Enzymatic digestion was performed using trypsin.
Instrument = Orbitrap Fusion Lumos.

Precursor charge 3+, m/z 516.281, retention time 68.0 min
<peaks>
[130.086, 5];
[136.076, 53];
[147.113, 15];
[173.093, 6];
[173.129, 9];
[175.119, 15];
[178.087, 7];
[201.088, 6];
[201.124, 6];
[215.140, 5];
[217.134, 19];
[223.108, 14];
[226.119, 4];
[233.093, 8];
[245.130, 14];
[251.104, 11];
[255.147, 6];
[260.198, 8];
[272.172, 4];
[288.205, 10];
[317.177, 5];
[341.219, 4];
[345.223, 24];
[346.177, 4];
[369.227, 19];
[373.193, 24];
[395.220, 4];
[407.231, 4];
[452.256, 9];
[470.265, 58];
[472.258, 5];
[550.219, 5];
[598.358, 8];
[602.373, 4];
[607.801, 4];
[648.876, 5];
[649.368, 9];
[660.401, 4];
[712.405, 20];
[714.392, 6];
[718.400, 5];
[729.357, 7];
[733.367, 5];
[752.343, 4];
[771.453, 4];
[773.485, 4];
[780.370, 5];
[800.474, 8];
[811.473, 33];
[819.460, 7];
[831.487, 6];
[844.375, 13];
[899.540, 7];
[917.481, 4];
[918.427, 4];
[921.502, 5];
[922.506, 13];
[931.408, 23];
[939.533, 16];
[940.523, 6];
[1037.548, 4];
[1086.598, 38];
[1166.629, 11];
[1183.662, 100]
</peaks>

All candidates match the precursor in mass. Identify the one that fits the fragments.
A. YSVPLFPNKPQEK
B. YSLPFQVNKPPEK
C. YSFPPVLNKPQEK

Option B. b and y ions matched to peaks: 3 for A, 10 for B and 3 for C.

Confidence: 0.99
Assigned peaks: 130.086 y1-NH3; 136.076 Y immonium; 147.113 y1; 173.129 int(SL-CO); 201.124 int(SL); 217.134 int(PF-CO); 223.108 a2; 233.093 b2-H2O; 245.130 int(PF); 251.104 b2; 346.177 b3-H2O; 373.193 int(PFQ); 395.220 y10 3+; 452.256 y4-H2O; 470.265 y4; 472.258 int(PFQV); 598.358 y5; 648.876 y11 2+; 712.405 y6; 811.473 y7; 922.506 y8-NH3; 939.533 y8; 1086.598 y9; 1166.629 y10-NH3; 1183.662 y10